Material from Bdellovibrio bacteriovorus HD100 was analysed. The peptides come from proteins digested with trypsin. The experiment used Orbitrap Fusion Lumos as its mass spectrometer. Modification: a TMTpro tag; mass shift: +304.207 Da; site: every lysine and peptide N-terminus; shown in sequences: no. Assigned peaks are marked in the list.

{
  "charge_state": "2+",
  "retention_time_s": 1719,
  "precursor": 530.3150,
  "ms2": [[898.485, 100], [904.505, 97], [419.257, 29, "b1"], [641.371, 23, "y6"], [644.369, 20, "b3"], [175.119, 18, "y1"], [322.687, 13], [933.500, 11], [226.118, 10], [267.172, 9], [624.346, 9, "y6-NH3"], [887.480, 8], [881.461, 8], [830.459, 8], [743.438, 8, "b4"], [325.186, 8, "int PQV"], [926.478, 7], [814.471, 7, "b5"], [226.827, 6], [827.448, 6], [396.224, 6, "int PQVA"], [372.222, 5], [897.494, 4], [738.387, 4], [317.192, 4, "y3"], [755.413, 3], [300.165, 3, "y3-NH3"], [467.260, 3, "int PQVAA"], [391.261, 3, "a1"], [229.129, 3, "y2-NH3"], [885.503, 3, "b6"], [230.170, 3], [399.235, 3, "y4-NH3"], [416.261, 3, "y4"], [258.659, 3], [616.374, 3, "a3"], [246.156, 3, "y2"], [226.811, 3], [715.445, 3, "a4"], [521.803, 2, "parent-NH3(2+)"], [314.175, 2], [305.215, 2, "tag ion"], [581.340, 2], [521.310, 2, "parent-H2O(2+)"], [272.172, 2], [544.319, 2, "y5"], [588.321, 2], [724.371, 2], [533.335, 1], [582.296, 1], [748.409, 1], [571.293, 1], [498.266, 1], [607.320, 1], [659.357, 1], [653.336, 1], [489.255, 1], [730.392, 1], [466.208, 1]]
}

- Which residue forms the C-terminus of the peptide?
  R, that is, arginine.

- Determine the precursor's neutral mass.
  Taking the proton mass 1.00728 off the m/z and then multiplying by 2 gives 1058.615 Da.

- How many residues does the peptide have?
  Peptide length = 7 residues.

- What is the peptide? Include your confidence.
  {"NPQVAAR": "99%"}